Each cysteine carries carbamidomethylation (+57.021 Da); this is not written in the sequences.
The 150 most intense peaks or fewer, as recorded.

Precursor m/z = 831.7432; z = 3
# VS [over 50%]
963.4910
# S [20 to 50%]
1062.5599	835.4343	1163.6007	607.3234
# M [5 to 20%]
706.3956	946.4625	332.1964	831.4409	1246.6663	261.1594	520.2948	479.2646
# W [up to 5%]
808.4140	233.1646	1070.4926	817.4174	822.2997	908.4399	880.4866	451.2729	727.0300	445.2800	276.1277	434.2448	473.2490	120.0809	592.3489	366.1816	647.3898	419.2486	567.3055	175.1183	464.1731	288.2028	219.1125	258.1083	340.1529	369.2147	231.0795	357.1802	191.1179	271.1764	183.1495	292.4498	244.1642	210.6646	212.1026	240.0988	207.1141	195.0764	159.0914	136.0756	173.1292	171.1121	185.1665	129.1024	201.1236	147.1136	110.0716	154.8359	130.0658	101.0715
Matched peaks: 175.1183 = y1 +R | 288.2028 = y2 +L | 520.2948 = y4 +TM | 607.3234 = y5 +S | 706.3956 = y6 +V | 835.4343 = y7 +E | 963.4910 = y8 +Q | 1062.5599 = y9 +V | 1163.6007 = y10 +T | 261.1594 = b2 +LF | 332.1964 = b3 +A | 479.2646 = b4 +F | 592.3489 = b5 +I | 271.1764 = y2-NH3 | 817.4174 = y7-H2O | 946.4625 = y8-NH3 | 473.2490 = y8-H2O 2+ | 233.1646 = a2 | 451.2729 = a4 | 171.1121 = int IG | 173.1292 = int TV-CO | 191.1179 = int FA-CO | 201.1236 = int TV | 219.1125 = int FA | 240.0988 = int QE-H2O | 258.1083 = int QE | 366.1816 = int FAF | 101.0715 = Q immonium | 120.0809 = F immonium
Candidates, best first:
1. LFAFIGDGSFQM(ox)TVQEVSTMLR - firm, 99%
Modified residues: oxidation on M12 | Formula: C111H173N27O34S2 | Calculated monoisotopic mass: 2492.2080 Da | Error: -0.1 ppm | Cleavages seen: 13 of 21 | Source protein: pyruvate decarboxylase (PPAR00522_LOCUS19080, A0A7S0VED7) | Stretches of unproven order: L1-F2, G6-M12, T19-M20

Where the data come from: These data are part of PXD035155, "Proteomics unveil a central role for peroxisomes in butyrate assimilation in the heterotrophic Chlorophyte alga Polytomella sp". Organism: Polytomella sp. SAG 198.80. Recorded for this sample: strain: SAG 198.80; material: cells; medium: HBP medium with butyrate (1 gC/L); time: exponential growth phase. Enzymatic digestion was performed using trypsin. These spectra were measured on Q Exactive HF.